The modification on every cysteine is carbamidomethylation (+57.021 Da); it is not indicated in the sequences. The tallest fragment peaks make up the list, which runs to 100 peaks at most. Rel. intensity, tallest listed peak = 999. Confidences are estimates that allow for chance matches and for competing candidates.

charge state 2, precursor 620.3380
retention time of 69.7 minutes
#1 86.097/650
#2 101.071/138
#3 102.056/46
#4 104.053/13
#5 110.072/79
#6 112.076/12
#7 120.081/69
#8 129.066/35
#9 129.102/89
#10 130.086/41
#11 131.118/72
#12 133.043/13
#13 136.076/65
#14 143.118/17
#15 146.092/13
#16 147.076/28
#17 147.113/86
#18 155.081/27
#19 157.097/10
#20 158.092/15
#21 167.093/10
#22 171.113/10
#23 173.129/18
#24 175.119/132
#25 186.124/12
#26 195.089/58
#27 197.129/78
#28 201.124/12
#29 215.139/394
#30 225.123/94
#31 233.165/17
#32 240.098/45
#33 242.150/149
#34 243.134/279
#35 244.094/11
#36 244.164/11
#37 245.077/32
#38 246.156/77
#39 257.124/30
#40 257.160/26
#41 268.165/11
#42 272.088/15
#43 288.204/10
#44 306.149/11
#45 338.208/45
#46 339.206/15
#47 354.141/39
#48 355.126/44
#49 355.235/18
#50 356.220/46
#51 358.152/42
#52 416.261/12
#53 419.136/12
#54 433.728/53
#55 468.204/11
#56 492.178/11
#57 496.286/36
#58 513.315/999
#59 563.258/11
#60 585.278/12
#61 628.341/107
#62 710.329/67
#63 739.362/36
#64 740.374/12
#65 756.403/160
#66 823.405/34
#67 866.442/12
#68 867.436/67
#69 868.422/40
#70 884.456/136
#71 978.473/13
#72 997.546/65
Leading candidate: ELLQQDPGLAR (0.99)
Modifications: none | Error: -0.4 ppm | Matched intensity: 75% | Bonds covered: 8 of 10 | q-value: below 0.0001 | Precursor neutral mass: 1238.661 Da
What each peak is:
175.119	y1
246.156	y2
416.261	y4
513.315	y5
257.160	y5^2+
628.341	y6
756.403	y7
884.456	y8
997.546	y9
243.134	b2
356.220	b3
158.092	y1-NH3
496.286	y5-NH3
866.442	y8-H2O
867.436	y8-NH3
433.728	y8-H2O^2+
225.123	b2-H2O
338.208	b3-H2O
710.329	b6-NH3
102.056	a1
215.139	a2
143.118	GL-CO internal
155.081	PG internal
171.113	GL internal
242.150	LQ internal
244.094	QD internal
257.124	QQ internal
268.165	PGL internal
355.235	LLQ internal
86.097	imm(L/I)
101.071	imm(Q)

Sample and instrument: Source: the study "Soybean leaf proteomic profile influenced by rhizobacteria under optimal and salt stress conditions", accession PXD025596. Organism(s): Glycine max. Conditions of this sample: material: leaf; setting: growth chamber, vermiculite; time: 28 days after planting. The protease here was trypsin. Instrument: Q Exactive HF.